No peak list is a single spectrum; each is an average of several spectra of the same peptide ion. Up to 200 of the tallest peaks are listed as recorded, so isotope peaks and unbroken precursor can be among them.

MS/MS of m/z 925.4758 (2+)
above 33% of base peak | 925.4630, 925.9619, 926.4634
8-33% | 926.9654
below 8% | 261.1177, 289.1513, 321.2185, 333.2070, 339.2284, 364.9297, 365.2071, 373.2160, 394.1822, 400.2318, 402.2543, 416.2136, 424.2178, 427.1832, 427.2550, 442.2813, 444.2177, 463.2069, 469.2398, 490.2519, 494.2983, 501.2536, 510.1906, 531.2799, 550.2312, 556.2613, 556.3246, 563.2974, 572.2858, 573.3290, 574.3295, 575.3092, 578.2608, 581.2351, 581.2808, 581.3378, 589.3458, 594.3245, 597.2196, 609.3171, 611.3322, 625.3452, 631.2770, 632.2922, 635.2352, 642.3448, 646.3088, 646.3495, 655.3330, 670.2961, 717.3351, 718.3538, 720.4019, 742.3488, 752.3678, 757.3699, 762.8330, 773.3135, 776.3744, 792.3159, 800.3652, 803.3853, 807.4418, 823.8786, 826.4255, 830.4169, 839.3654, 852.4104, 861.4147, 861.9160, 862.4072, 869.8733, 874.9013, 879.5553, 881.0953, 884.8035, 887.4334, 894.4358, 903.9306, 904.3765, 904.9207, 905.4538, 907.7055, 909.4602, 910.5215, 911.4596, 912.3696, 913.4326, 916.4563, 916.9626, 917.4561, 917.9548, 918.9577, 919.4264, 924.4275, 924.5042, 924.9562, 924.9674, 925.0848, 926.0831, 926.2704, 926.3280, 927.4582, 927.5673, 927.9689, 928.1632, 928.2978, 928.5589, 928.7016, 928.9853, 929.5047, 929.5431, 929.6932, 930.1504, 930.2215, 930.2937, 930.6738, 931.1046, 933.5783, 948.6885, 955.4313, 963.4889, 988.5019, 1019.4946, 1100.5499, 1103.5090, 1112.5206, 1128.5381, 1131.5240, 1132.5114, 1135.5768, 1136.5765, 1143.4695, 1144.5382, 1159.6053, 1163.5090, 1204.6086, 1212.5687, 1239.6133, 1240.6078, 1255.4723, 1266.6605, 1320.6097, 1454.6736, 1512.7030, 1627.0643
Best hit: KPLSFFNEGLADELNR (confident, 99%)
Cleavages seen: 11 of 15
Ions assigned:
precursor(2+): 925.4630
precursor(2+) isotope: 925.9619
precursor-NH3(2+): 916.9626
precursor-NH3(2+) isotope: 917.4561
y15(2+) isotope: 861.9160
precursor-H2O(2+): 916.4563
y4: 531.2799
y15(2+): 861.4147
precursor-NH3(2+) 2nd isotope: 917.9548
y6: 717.3351
b3: 339.2284
b5: 573.3290
y2: 289.1513
y15-H2O(2+): 852.4104
y15(2+) 2nd isotope: 862.4072
y5: 646.3088
y8: 887.4334
b3-H2O: 321.2185
y8(2+): 444.2177
y7: 830.4169
b11: 1204.6086
b5 isotope: 574.3295
y10-H2O: 1112.5206
y3: 402.2543
b5-NH3: 556.3246
b8: 963.4889
b6: 720.4019

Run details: The sample material stems from Zea mays. Acquired with CID fragmentation.